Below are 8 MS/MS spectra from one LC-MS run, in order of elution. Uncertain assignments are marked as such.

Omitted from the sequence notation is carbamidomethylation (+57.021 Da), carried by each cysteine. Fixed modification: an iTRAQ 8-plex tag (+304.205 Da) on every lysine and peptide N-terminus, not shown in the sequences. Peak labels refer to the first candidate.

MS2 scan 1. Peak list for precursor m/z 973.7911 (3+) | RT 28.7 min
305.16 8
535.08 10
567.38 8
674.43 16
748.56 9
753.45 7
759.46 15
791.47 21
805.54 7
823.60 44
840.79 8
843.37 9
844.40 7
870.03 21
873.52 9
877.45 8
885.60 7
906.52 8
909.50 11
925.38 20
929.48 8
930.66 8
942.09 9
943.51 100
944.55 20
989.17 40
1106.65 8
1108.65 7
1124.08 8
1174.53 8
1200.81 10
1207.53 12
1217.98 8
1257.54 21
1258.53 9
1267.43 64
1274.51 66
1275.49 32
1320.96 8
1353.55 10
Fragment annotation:
- 674.43: y7
- 759.46: b11++
- 791.47: b5
- 823.60: b12++
- 906.52: b14-H2O++
- 925.38: y10-H2O
- 943.51: y10
- 944.55: y10 isotope
- 989.17: b15++
- 1108.65: y21++
- 1174.53: b19++
- 1217.98: b20++
- 1257.54: y24++ or y13-NH3
- 1267.43: b21++
- 1274.51: y13
- 1275.49: y13 isotope
- 1353.55: b23++
Proposed sequence: TPNSSPEQRTDQPSM[+15.9949]PGDTSVN[+0.9840]GPV
Estimated probability: 80%
Alternative assignments: another sequence or form, 20%

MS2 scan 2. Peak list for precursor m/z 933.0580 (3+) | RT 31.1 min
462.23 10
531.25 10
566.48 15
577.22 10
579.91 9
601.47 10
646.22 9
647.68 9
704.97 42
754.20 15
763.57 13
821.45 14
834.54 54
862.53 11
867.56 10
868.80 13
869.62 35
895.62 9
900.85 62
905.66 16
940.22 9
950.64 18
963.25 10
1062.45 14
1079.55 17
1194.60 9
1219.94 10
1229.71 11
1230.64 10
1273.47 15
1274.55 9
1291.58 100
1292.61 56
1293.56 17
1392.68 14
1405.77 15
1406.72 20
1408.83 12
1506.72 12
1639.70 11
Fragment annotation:
- 462.23: y4
- 566.48: b8-H3PO4++
- 579.91: b7++
- 601.47: b3-H3PO4
- 646.22: y11++
- 704.97: b10-H3PO4++
- 754.20: b10++
- 821.45: y7
- 900.85: precursor-H3PO4+++
- 940.22: b14-H3PO4++
- 1062.45: y9-NH3 or b16-H3PO4++
- 1079.55: y9
- 1194.60: y10
- 1219.94: b19-H3PO4++
- 1229.71: b8
- 1230.64: b8 isotope
- 1291.58: y11
- 1292.61: y11 isotope
- 1392.68: b9
- 1405.77: y12
- 1408.83: b10-H3PO4
- 1506.72: b10
- 1639.70: y14
Proposed sequence: RAS[+79.9663]VCAEAYNPDEEEDDAESR
Estimated probability: 75%
Alternative assignments: another sequence or form, 25%

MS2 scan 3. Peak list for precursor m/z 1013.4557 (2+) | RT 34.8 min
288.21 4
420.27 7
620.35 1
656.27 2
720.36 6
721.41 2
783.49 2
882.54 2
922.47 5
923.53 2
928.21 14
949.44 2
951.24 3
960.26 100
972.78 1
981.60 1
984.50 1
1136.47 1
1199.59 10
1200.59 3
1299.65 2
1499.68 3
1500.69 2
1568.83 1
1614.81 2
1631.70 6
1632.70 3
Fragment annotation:
- 288.21: y2
- 420.27: b1
- 620.35: b3
- 783.49: b4
- 882.54: b5
- 1199.59: b8
- 1200.59: b8 isotope
Proposed sequence: DSLYVDSDCTM[+31.9898]DIR
Estimated probability: 40%
Alternative assignments: another sequence or form, 60%

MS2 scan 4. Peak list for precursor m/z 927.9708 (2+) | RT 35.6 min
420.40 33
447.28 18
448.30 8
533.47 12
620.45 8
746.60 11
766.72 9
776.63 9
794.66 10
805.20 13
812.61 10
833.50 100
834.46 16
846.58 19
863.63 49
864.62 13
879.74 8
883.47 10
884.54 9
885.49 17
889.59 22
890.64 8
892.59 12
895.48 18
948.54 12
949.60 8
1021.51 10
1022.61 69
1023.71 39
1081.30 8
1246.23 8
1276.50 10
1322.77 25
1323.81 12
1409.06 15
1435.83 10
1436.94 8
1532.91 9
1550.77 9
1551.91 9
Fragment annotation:
- 420.40: b1
- 447.28: y4
- 533.47: b2
- 620.45: b3
- 746.60: y7
- 776.63: b5-H2O
- 794.66: b5
- 833.50: y8
- 834.46: y8 isotope
- 879.74: a6
- 889.59: b6-H2O
- 890.64: b6-H2O isotope
- 948.54: y9
- 949.60: y9 isotope
- 1022.61: b7
- 1023.71: b7 isotope
- 1322.77: y13
- 1323.81: y13 isotope
- 1435.83: y14
- 1436.94: y14 isotope
Proposed sequence: DISSSLN[+0.9840]SLADSNAR
Estimated probability: 98%
Mass error: -0.2 ppm

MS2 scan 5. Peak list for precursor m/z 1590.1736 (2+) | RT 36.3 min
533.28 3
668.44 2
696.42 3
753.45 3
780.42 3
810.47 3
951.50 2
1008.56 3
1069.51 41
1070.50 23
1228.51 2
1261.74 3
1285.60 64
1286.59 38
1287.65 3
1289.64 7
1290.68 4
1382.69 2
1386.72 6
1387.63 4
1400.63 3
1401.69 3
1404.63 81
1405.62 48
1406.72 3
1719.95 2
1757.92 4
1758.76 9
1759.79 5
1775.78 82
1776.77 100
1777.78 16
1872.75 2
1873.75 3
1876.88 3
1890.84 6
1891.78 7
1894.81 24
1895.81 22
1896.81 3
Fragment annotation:
- 533.28: b4
- 668.44: a5
- 696.42: b5
- 753.45: b6
- 780.42: y8
- 810.47: b7
- 951.50: y11
- 1008.56: y12
- 1069.51: b10
- 1070.50: b10 isotope
- 1228.51: y14
- 1261.74: a12
- 1285.60: y15
- 1286.59: y15 isotope
- 1289.64: b12
- 1290.68: b12 isotope
- 1382.69: y16-H2O
- 1386.72: b13-H2O
- 1400.63: y16
- 1401.69: y16 isotope
- 1404.63: b13
- 1405.62: b13 isotope
- 1758.76: y20-NH3
- 1759.79: y20-NH3 isotope
- 1775.78: y20
- 1776.77: y20 isotope
- 1872.75: y21-H2O
- 1873.75: y21-NH3
- 1876.88: b18-H2O
- 1890.84: y21
- 1891.78: y21 isotope
- 1894.81: b18
- 1895.81: b18 isotope
Proposed sequence: GGGGYGGSGDGYN[+0.9840]GFGNDGGYGGGGPGYSGGSR
Estimated probability: 90%
Mass error: +4.2 ppm

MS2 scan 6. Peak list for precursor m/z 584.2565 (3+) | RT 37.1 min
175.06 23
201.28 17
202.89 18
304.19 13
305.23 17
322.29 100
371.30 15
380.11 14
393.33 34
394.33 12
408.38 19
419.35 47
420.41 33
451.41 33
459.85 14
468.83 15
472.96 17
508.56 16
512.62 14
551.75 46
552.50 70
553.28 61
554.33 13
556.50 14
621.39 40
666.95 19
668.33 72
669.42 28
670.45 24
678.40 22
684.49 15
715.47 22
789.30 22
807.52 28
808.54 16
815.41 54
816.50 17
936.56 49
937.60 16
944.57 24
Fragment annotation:
- 175.06: y1
- 304.19: y2-H2O
- 305.23: y2-NH3
- 322.29: y2
- 393.33: y3
- 394.33: y3 isotope
- 408.38: y6++
- 419.35: b1
- 459.85: b6-H2O++
- 468.83: b6++
- 472.96: y7++
- 621.39: b3
- 666.95: y11++
- 668.33: y5
- 669.42: y5 isotope
- 678.40: b4
- 715.47: b10++
- 807.52: b5
- 808.54: b5 isotope
- 815.41: y6
- 816.50: y6 isotope
- 936.56: b6
- 937.60: b6 isotope
- 944.57: y7
Proposed sequence: NN[+0.9840]SGEEFDCAFR
Estimated probability: 50%
Alternative assignments: N[+0.9840]NSGEEFDCAFR, 45%

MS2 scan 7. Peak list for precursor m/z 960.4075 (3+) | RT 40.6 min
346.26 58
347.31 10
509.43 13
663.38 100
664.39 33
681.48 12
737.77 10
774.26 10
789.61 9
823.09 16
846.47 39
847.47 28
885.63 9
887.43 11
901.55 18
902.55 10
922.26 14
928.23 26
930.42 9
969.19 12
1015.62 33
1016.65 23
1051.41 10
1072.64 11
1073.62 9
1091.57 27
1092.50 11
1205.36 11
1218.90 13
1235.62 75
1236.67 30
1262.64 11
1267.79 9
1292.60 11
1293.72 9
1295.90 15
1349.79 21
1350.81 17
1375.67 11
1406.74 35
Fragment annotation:
- 346.26: y4
- 509.43: b2 or y5
- 663.38: y7
- 664.39: y7 isotope
- 681.48: b4
- 737.77: y16++
- 823.09: y19++
- 846.47: y10-H3PO4
- 887.43: y9
- 901.55: b6
- 902.55: b6 isotope
- 928.23: precursor-H3PO4+++
- 1015.62: b7
- 1016.65: b7 isotope
- 1072.64: b8
- 1073.62: b8 isotope
- 1091.57: y11
- 1092.50: y11 isotope
- 1218.90: b24-H3PO4++
- 1235.62: b9
- 1236.67: b9 isotope
- 1262.64: y13
- 1267.79: b24++
- 1292.60: b10
- 1293.72: b10 isotope
- 1349.79: b11
- 1350.81: b11 isotope
- 1375.67: y16-H3PO4
- 1406.74: b12
Proposed sequence: GFGDGYNGYGGGPGGGNFGGS[+79.9663]PGYGGGR
Estimated probability: 95%
Mass error: -1.1 ppm

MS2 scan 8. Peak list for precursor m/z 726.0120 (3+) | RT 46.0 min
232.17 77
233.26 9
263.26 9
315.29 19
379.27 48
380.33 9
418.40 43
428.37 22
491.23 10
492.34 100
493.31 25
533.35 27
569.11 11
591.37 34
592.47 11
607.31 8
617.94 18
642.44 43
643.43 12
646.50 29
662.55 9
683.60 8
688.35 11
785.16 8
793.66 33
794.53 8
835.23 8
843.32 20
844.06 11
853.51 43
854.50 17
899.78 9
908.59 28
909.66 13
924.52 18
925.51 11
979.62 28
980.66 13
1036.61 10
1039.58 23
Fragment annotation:
- 232.17: y2
- 418.40: b1
- 533.35: b2
- 607.31: y5
- 617.94: b9-H2O++
- 646.50: b3
- 662.55: b10++
- 793.66: b4
- 794.53: b4 isotope
- 835.23: b13++
- 853.51: y7
- 854.50: y7 isotope
- 908.59: b5
- 909.66: b5 isotope
- 924.52: y8
- 925.51: y8 isotope
- 979.62: b6
- 980.66: b6 isotope
- 1036.61: b7
- 1039.58: y9
Proposed sequence: LDLM[+15.9949]DAGTDAMDVLM[+31.9898]GR
Estimated probability: 80%
Alternative assignments: another sequence or form, 20%

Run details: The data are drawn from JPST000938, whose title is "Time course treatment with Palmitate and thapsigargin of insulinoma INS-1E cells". The sample was obtained from Rattus rattus. Recorded for this sample: material: INS-1E insulinoma cells; strain: INS-1E. Protease used: trypsin. Spectra from LTQ Orbitrap Velos, fragmentation method CID. Fragments were measured at unit resolution, so match them within 0.5 m/z.